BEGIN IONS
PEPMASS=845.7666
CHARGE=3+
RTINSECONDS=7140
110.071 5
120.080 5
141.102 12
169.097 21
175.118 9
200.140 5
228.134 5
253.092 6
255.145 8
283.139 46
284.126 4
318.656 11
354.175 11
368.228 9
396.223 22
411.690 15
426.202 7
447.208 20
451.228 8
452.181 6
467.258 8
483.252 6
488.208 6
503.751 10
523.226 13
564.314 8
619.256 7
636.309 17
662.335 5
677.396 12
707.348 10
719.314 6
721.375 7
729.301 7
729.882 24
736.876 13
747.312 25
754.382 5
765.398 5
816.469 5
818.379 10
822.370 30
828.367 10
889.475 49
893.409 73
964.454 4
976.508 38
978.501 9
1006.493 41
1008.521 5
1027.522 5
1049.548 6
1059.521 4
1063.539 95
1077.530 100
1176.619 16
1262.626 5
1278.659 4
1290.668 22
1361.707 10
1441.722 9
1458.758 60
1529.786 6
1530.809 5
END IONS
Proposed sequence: HDAQALADALAPANLSSPDILFER
Probability: 99%
Theoretical neutral mass: 2534.2765 Da; Precursor error: +0.6 ppm; Explained intensity: 85%; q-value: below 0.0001; Residues whose order the peaks leave open: H1-D2, A3-A5, P18-D19, F22-E23
Fragment annotation:
* 175.118 = y1
* 451.228 = y3
* 564.314 = y4
* 677.396 = y5
* 889.475 = y7
* 976.508 = y8
* 1063.539 = y9
* 1176.619 = y10
* 1290.668 = y11
* 1361.707 = y12
* 1458.758 = y13
* 729.882 = y13(2+)
* 1529.786 = y14
* 765.398 = y14(2+)
* 253.092 = b2
* 523.226 = b5
* 636.309 = b6
* 318.656 = b6(2+)
* 707.348 = b7
* 354.175 = b7(2+)
* 822.370 = b8
* 411.690 = b8(2+)
* 893.409 = b9
* 447.208 = b9(2+)
* 1006.493 = b10
* 503.751 = b10(2+)
* 1077.530 = b11
* 736.876 = b15(2+)
* 1441.722 = y13-NH3
* 721.375 = y13-NH3(2+)
* 1059.521 = b11-H2O
* 978.501 = a10
* 141.102 = int AP-CO
* 169.097 = int AP
* 200.140 = int NL-CO
* 228.134 = int NL
* 283.139 = int PAN
* 396.223 = int PANL
* 483.252 = int PANLS
* 110.071 = imm. H
* 120.080 = imm. F

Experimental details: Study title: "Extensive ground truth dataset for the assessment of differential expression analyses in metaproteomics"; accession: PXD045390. Digestion was done with trypsin. Fragmentation by HCD; spectra measured on Orbitrap Exploris 480.